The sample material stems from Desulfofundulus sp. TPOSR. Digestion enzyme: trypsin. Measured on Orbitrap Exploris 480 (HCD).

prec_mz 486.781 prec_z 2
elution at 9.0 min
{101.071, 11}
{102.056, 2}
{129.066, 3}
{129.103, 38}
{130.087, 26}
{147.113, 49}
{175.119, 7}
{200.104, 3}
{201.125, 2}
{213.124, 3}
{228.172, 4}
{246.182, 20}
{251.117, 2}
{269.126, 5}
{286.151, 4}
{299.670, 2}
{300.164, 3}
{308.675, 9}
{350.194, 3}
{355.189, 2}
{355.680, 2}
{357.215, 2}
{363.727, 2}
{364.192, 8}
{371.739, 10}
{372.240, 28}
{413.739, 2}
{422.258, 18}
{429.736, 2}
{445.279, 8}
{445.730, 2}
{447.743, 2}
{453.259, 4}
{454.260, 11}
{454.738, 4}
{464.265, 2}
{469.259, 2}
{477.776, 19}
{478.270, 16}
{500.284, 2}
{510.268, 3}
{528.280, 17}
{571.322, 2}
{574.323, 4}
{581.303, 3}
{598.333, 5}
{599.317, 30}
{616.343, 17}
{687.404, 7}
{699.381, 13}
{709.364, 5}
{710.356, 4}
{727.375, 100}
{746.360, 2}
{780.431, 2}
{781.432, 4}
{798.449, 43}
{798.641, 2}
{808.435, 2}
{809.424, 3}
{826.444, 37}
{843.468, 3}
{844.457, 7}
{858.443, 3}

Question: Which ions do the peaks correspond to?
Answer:
ion	m/z
immonium Q	101.07
a_1	102.06
y_1-H2O	129.10
y_1-NH3	130.09
y_1	147.11
internal-AQ	200.10
y_2-H2O	228.17
y_2	246.18
b_2-NH3	269.13
b_2	286.15
b_5++	300.16
b_6-H2O++	355.19
b_6-NH3++	355.68
y_3-NH3	357.22
b_6++	364.19
y_7-NH3++	413.74
y_7++	422.26
y_4	445.28
parent-H2O++	477.78
parent-NH3++	478.27
a_4	500.28
b_4-H2O	510.27
b_4	528.28
a_5	571.32
y_5	574.32
b_5-H2O	581.30
b_5	599.32
y_6	687.40
a_6	699.38
b_6-H2O	709.36
b_6-NH3	710.36
b_6	727.38
a_7	798.45
b_7-H2O	808.44
b_7-NH3	809.42
b_7	826.44

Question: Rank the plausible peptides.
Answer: ERLEAQVK
How sure: near certain
Could also be: -